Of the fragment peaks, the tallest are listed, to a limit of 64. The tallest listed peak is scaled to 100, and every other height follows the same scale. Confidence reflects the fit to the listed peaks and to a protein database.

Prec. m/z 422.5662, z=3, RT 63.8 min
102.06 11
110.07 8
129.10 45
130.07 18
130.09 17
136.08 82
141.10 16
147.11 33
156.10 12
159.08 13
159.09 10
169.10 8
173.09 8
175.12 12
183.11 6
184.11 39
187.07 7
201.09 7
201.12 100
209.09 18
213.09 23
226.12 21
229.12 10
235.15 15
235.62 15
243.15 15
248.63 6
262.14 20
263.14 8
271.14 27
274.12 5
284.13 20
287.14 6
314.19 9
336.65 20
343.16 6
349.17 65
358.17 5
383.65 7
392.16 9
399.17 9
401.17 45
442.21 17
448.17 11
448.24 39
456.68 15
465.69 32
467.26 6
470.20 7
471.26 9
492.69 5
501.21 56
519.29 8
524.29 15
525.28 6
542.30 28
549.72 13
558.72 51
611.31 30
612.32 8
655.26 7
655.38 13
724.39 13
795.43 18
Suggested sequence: DINKALYVSDK [near certain]
Mods: none | Elemental formula: C56H92N14O19 | Monoisotopic mass: 1264.6663 Da | Protein: Cytosolic 10-formyltetrahydrofolate dehydrogenase (ALDH1L1, O75891) | Species: Homo sapiens | Neutral mass: 1264.677 Da | Residues whose order the peaks leave open: D1-I2
Annotation: 129.10 -> y1-H2O, 130.09 -> y1-NH3, 136.08 -> immonium Y, 147.11 -> y1, 201.12 -> a2, 229.12 -> b2, 243.15 -> int NK, 262.14 -> y2, 263.14 -> b5-NH3^2+, 314.19 -> int NKA, 343.16 -> b3, 349.17 -> y3, 448.24 -> y4, 471.26 -> b4, 519.29 -> y9^2+, 524.29 -> b5-H2O, 525.28 -> b5-NH3, 542.30 -> b5, 611.31 -> y5, 655.38 -> b6, 724.39 -> y6, 795.43 -> y7

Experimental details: Species of origin: Homo sapiens. Sample conditions: method: Q Exactive, LC-MS/MS. Enzyme: trypsin. The technique used to fragment the peptides was HCD.